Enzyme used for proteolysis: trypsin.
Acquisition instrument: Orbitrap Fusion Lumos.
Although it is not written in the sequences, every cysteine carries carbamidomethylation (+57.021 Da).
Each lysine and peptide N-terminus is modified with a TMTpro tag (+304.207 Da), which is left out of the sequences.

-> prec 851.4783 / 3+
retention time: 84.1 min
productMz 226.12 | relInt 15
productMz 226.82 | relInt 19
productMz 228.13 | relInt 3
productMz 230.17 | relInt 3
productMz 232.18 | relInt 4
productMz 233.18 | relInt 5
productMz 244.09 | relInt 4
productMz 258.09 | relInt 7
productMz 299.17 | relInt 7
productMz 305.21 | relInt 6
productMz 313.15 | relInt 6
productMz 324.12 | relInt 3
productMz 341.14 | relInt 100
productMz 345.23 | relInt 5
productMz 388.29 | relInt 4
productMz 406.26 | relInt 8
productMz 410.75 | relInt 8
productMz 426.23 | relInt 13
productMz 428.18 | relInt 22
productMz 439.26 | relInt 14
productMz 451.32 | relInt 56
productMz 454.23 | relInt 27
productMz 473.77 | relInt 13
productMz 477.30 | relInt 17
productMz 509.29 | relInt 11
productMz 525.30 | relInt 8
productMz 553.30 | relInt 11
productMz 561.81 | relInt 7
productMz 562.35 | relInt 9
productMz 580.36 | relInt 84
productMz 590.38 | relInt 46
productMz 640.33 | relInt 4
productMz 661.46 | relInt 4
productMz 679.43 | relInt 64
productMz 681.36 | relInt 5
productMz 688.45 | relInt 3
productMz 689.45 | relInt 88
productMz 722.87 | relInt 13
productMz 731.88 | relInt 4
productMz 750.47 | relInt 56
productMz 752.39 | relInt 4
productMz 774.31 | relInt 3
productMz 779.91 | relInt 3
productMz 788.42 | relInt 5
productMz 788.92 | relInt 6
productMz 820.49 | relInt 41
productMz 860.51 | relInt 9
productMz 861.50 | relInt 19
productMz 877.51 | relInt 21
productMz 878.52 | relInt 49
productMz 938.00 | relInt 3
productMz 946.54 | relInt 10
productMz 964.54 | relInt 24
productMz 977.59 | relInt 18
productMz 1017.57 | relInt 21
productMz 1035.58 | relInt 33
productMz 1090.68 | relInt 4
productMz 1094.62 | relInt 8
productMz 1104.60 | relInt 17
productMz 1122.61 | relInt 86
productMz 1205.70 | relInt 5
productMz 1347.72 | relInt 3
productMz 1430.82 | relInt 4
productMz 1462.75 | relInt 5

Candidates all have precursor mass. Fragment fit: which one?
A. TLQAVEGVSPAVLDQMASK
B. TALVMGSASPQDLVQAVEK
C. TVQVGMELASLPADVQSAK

The answer is B. Matched fragment ions of the b and y series: 3 for A, 20 for B and 2 for C.

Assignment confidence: 99%
Fragment assignments:
226.12,PQ internal
228.13,VQ internal
244.09,QD internal
299.17,VQA internal
305.21,cleaved tag
313.15,SPQ internal
341.14,PQD internal
406.26,b(1)
428.18,SPQD internal
451.32,y(1)
454.23,PQDL internal
477.30,b(2)
553.30,PQDLV internal
562.35,y(2)-H2O
580.36,y(2)
590.38,b(3)
661.46,a(4)
679.43,y(3)
681.36,PQDLVQ internal
689.45,b(4)
750.47,y(4)
820.49,b(5)
860.51,y(5)-H2O
861.50,y(5)-NH3
877.51,b(6)
878.52,y(5)
946.54,b(7)-H2O
964.54,b(7)
977.59,y(6)
1017.57,b(8)-H2O
1035.58,b(8)
1090.68,y(7)
1094.62,a(9)
1104.60,b(9)-H2O
1122.61,b(9)
1205.70,y(8)
1347.72,b(11)
1430.82,y(10)
1462.75,b(12)